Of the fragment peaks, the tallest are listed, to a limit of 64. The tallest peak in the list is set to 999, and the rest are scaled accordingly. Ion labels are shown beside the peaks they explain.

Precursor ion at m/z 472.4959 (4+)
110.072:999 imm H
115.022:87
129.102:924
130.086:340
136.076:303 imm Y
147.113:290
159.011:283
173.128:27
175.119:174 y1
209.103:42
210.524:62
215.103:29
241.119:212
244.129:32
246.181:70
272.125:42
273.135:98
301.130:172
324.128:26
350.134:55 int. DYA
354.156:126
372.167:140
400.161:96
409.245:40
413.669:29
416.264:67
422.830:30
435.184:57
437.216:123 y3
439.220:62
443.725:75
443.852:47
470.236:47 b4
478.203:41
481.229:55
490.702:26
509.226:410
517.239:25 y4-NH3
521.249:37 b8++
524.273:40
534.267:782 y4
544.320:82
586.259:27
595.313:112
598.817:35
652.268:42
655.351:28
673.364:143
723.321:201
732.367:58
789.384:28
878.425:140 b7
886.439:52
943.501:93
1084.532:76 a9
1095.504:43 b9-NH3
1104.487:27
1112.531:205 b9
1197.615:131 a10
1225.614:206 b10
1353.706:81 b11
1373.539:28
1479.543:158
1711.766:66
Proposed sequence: RTPN(deam)RHDYALKPFDR
Probability: 0.90
Modifications: deamidation on N4
Chemical formula: C83H127N27O24
Theoretical neutral mass: 1885.9547 Da
Matched intensity: 39%
Bond coverage: 8 of 14
Protein: Phosphopentomutase (drm, P46353)
Protein positions: 210-224
Species: Bacillus subtilis
Observed mass: 1885.954 Da
Order taken from the database: R1-N4, R5-D7, F13-D14

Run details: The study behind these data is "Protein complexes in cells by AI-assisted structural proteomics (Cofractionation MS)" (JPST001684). Species sampled: Bacillus subtilis subsp. subtilis str. 168. Sample details: strain: 168. The enzyme used for digestion was trypsin. The instrument in this experiment was Q Exactive.